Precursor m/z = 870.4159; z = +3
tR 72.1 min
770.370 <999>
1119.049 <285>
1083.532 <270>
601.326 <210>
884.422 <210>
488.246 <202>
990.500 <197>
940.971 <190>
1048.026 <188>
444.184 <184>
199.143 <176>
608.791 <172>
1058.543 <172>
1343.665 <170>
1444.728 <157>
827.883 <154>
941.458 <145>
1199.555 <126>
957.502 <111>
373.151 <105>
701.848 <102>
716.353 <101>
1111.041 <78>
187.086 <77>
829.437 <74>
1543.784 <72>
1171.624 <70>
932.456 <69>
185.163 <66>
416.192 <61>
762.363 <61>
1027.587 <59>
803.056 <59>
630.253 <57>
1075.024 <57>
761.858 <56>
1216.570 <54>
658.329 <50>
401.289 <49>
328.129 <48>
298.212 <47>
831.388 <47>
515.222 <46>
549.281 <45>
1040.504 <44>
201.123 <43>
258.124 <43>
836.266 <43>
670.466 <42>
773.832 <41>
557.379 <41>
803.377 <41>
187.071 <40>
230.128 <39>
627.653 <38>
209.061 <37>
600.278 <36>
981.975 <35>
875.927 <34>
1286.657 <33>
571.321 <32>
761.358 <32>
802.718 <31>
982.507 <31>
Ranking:
- N[+0.9840]AWAADVIIDHSVPGNENRPNYR, 0.98
Modifications: deamidation on N1 | Elemental formula: C113H169N35O37 | Mass error: -6.1 ppm | Share of listed intensity explained: 61% | Bonds covered: 14 of 22 | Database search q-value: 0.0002 | Source protein: Plastocyanin-like domain-containing protein (NITMOv2_3660, A0A0K2GHG0)
What each peak is:
770.370 <999> <y13 2+>
1119.049 <285> <y20 2+>
1083.532 <270> <y19 2+>
601.326 <210> <?>
884.422 <210> <y15 2+>
488.246 <202> <?>
990.500 <197> <y17 2+>
940.971 <190> <y16 2+>
1048.026 <188> <y18 2+>
444.184 <184> <b4>
199.143 <176> <?>
608.791 <172> <y10 2+>
1058.543 <172> <?>
1343.665 <170> <?>
1444.728 <157> <?>
827.883 <154> <y14 2+>
941.458 <145> <?>
1199.555 <126> <y10-NH3>
957.502 <111> <?>
373.151 <105> <b3>
701.848 <102> <y12 2+>
716.353 <101> <?>
1111.041 <78> <?>
187.086 <77> <?>
829.437 <74> <?>
1543.784 <72> <?>
1171.624 <70> <?>
932.456 <69> <y16-NH3 2+>
185.163 <66> <?>
416.192 <61> <a4>
762.363 <61> <y13-NH3 2+ isotope>
1027.587 <59> <?>
803.056 <59> <?>
630.253 <57> <b6>
1075.024 <57> <y19-NH3 2+>
761.858 <56> <y13-NH3 2+>
1216.570 <54> <y10>
658.329 <50> <y11 2+>
401.289 <49> <?>
328.129 <48> <?>
298.212 <47> <?>
831.388 <47> <b16 2+>
515.222 <46> <b5>
549.281 <45> <y4>
1040.504 <44> <?>
201.123 <43> <?>
258.124 <43> <AW internal>
836.266 <43> <?>
670.466 <42> <?>
773.832 <41> <?>
557.379 <41> <?>
803.377 <41> <?>
187.071 <40> <b2>
230.128 <39> <AW-CO internal>
627.653 <38> <?>
209.061 <37> <?>
600.278 <36> <y10-NH3 2+>
981.975 <35> <y17-NH3 2+>
875.927 <34> <y15-NH3 2+>
1286.657 <33> <?>
571.321 <32> <?>
761.358 <32> <y13-H2O 2+>
802.718 <31> <?>
982.507 <31> <?>

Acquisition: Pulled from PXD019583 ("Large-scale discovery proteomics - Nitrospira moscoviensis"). Biological source: Nitrospira moscoviensis. The sample: run type: fraction series; strain: M-1; genome: NZ_CP011801.1; material: cells; medium: NOB mineral salts medium with nitrite; setting: membrane bioreactor, steady state; extract: soluble protein fraction, high pH reversed-phase fractionated; fraction: high pH fraction 4. The enzyme used for digestion was trypsin. Measured on Q Exactive.